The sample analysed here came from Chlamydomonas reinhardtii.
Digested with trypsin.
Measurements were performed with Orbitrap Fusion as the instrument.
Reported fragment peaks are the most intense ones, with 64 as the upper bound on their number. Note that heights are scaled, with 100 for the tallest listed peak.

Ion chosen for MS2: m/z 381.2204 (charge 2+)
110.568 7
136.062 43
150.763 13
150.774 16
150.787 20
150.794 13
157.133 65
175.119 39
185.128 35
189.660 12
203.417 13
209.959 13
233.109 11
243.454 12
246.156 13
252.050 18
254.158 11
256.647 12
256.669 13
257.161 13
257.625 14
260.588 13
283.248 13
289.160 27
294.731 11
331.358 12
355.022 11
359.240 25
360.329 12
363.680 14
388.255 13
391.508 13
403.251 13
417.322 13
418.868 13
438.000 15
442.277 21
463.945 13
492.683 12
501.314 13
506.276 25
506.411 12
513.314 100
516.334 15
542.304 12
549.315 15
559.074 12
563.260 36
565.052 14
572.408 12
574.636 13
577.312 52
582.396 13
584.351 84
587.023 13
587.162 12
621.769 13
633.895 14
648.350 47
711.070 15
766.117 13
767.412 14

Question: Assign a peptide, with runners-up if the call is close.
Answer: LAAM[Oxidation]LAR (confidence 99%)

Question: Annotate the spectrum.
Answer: a2 (157.133); y1 (175.119); b2 (185.128); y2 (246.156); y5-CH4SO++ (257.161); y5++ (289.160); y3 (359.240); y4-CH4SO (442.277); y4 (506.276); y5-CH4SO (513.314); y5 (577.312); y6-CH4SO (584.351); y6 (648.350)

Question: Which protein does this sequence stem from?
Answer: CBM20 domain-containing protein (CHLRE_17g719900v5, A0A2K3CQ83), residues 693 to 699 (other genes whose proteins hold it: 1).